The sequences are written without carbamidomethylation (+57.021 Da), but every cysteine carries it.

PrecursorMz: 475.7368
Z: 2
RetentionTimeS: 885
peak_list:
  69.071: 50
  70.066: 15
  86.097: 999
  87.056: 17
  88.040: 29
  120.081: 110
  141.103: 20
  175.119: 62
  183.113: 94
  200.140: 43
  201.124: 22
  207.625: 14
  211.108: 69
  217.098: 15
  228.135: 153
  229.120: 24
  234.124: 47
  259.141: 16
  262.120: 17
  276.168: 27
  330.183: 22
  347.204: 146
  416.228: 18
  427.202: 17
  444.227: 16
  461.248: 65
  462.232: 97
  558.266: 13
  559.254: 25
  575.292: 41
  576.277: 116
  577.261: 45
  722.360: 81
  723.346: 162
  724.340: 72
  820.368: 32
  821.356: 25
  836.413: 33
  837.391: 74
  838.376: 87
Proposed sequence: INFN[Deamidated]NATR
Certainty: toss-up, 50%
Competing matches: INFNN[Deamidated]ATR - toss-up, 45%
Positional isomers that this scan does not fully resolve.
Source protein: Gamma-butyrobetaine dioxygenase (BBOX1, O75936) | Measured neutral mass: 949.459 Da
Explained peaks (best match): immonium L/I at 86.097, immonium N at 87.056, immonium F at 120.081, y1 at 175.119, a2 at 200.140, b2-NH3 at 211.108, b2 at 228.135, internal NF-CO at 234.124, y2-NH3 at 259.141, internal NF at 262.120, y2 at 276.168, y3-NH3 at 330.183, y3 at 347.204, y4-NH3 at 444.227, y4 at 461.248, y5-H2O at 558.266, y5-NH3 at 559.254, y5 at 576.277, y6 at 723.346, y7-NH3 at 820.368, y7 at 837.391

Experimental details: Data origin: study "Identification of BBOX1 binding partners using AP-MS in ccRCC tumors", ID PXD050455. Origin (species): Homo sapiens. Sample details: material: cell-derived xenograft tumor; extract: HA-agarose immunoprecipitate, tryptic digest. Cleavage enzyme: trypsin. Measured on Q Exactive HF (HCD).